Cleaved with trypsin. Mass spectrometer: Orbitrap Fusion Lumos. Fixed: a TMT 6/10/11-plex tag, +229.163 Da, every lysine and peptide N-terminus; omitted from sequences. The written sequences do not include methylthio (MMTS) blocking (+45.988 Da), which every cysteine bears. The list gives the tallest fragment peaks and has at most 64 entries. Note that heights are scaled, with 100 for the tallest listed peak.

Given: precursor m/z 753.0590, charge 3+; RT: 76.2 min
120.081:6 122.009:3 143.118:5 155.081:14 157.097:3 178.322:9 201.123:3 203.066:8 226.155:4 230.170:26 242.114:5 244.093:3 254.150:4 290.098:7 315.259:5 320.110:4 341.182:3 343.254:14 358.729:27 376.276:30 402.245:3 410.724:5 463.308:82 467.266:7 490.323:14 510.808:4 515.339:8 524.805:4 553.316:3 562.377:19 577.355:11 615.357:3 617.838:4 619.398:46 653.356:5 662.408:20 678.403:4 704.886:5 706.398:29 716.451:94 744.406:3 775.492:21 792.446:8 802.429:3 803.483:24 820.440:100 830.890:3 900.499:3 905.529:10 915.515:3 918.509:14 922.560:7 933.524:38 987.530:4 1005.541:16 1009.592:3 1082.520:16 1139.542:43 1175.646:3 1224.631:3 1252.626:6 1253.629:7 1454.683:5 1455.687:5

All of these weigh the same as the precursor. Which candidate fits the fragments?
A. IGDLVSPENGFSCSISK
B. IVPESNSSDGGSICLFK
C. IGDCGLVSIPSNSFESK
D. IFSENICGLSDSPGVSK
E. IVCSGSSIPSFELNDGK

D

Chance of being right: 99%
Matched peaks:
Imm-F 120.081
int PG 155.081
int GV 157.097
int LS 201.123
int SD 203.066
tag ion 230.170
int SPG 242.114
int EN 244.093
int PGV 254.150
int SDS 290.098
a1 315.259
int ICG 320.110
int SPGV 341.182
b1 343.254
y5(2+) 358.729
y1 376.276
y6(2+) 402.245
y2 463.308
b2 490.323
y3 562.377
b3 577.355
y4 619.398
a4 678.403
b4 706.398
y5 716.451
a5 792.446
b5-H2O 802.429
y6 803.483
b5 820.440
y7-H2O 900.499
a6 905.529
b6-H2O 915.515
y7 918.509
b6 933.524
y8-H2O 987.530
y8 1005.541
b7 1082.520
b8 1139.542
y10 1175.646
a9 1224.631
b9 1252.626
b9 isotope 1253.629
b11 1454.683
b11 isotope 1455.687